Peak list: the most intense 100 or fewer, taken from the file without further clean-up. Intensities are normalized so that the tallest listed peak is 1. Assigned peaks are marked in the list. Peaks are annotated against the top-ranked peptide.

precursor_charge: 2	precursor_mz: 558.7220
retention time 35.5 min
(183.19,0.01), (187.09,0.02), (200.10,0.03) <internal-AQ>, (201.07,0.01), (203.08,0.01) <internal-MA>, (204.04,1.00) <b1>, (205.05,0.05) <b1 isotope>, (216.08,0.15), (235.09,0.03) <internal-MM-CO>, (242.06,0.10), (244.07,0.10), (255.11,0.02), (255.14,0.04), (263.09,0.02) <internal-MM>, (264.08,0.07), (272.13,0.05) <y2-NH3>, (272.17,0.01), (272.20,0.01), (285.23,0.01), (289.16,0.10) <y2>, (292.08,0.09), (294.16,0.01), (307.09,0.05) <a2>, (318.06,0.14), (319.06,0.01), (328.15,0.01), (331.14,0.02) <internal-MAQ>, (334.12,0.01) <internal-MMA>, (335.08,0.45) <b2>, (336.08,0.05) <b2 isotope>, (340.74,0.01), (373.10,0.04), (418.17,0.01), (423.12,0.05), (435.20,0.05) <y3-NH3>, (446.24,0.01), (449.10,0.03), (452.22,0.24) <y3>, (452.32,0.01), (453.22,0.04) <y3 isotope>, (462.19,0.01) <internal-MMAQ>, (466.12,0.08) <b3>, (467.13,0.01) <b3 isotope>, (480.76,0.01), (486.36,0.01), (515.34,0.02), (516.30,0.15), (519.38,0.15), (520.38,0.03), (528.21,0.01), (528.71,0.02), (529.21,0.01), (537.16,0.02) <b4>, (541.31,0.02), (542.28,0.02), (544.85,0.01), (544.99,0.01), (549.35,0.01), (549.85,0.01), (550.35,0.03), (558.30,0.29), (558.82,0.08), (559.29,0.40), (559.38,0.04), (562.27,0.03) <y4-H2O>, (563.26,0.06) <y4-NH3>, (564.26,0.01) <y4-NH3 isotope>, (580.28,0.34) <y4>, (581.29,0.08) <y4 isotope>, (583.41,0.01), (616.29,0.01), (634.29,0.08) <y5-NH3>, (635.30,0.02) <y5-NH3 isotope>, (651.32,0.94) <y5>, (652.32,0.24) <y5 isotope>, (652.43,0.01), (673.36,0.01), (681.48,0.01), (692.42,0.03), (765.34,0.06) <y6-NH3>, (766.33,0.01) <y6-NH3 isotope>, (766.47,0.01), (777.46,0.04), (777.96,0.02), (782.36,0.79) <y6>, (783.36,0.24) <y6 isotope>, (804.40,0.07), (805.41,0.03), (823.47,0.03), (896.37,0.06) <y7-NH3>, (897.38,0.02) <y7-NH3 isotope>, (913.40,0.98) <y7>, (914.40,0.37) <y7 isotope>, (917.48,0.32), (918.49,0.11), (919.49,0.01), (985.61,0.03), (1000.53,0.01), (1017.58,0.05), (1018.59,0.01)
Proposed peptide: [+43.0058]-C[+57.0215]MMAQYNR
Reliability: 99%
Formula: C43H69N15O14S3
Calculated monoisotopic mass: 1115.4311 Da
Precursor mass error: -1.4 ppm
Intensity explained: 68%
Taxon: Homo sapiens
Observed mass: 1115.429 Da
Order not shown by the fragments: N7-R8

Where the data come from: Origin (species): Homo sapiens. Sample details: strain: BT-474; material: cultured breast cancer cells; extract: full proteome, hydrophilic strong anion exchange fractionation; fraction: 2. Protease used: trypsin. Fragment ions were generated by HCD.